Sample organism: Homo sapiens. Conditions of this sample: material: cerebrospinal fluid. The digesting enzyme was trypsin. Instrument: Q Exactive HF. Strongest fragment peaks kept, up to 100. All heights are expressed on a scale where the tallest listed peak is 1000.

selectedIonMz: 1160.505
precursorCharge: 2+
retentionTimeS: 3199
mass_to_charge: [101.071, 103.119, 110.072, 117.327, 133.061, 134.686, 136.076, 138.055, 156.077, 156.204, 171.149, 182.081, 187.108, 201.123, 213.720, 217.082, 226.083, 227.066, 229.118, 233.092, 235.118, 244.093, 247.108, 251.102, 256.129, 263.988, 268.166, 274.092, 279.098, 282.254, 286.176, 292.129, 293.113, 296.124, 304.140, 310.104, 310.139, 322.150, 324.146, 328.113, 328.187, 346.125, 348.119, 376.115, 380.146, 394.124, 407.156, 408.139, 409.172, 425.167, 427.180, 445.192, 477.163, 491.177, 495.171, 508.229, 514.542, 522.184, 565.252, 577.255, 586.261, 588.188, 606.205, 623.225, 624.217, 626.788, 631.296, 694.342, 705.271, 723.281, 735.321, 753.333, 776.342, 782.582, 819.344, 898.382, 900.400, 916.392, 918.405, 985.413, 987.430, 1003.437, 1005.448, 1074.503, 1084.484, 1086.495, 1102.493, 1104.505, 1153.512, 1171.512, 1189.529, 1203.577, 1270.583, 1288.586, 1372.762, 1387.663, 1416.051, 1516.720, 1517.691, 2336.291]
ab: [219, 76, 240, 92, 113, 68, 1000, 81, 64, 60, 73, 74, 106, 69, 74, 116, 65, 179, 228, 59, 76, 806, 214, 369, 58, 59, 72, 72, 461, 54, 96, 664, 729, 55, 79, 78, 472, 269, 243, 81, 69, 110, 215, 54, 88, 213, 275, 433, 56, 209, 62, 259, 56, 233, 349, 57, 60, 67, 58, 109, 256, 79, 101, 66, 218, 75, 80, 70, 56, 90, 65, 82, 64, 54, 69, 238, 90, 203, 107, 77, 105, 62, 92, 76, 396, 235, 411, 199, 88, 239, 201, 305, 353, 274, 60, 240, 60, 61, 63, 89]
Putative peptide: SPHWGSTYSVSVVETDYDQY
How sure: confident
PTMs: none
Calculated monoisotopic mass: 2318.9968 Da
Intensity explained: 72%
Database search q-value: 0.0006
Protein match: Prostaglandin-H2 D-isomerase (PTGDS, P41222)
Protein positions: 109-128
Species: Homo sapiens
Measured neutral mass: 2318.995 Da
What each peak is: 101.071 is imm(Q) | 110.072 is imm(H) | 136.076 is imm(Y) | 182.081 is y1 | 187.108 is SV internal | 201.123 is VE-CO internal | 217.082 is TD internal | 229.118 is VE internal | 233.092 is YS-H2O internal | 235.118 is PH internal | 244.093 is DQ internal | 251.102 is YS internal | 268.166 is VSV-H2O internal | 279.098 is DY internal | 286.176 is VSV internal | 292.129 is y2-H2O | 293.113 is y2-NH3 | 304.140 is b3-H2O | 310.139 is y2 | 322.150 is b3 | 324.146 is HW internal | 328.113 is ETD-H2O internal | 328.187 is VVE internal | 346.125 is ETD internal | 380.146 is TDY internal | 394.124 is DYD internal | 407.156 is y3-H2O | 408.139 is y3-NH3 | 409.172 is GSTY internal | 425.167 is y3 | 445.192 is VETD internal | 495.171 is TDYD internal | 508.229 is b4 | 522.184 is DYDQ internal | 565.252 is b5 | 586.261 is b11-H2O^2 | 694.342 is b13^2 | 735.321 is b7-H2O | 753.333 is b7 | 898.382 is b8-H2O | 916.392 is b8 | 985.413 is b9-H2O | 1003.437 is b9 | 1074.503 is a10 | 1084.484 is b10-H2O | 1102.493 is b10 | 1171.512 is b11-H2O | 1189.529 is b11 | 1270.583 is b12-H2O | 1288.586 is b12 | 1387.663 is b13 | 1516.720 is b14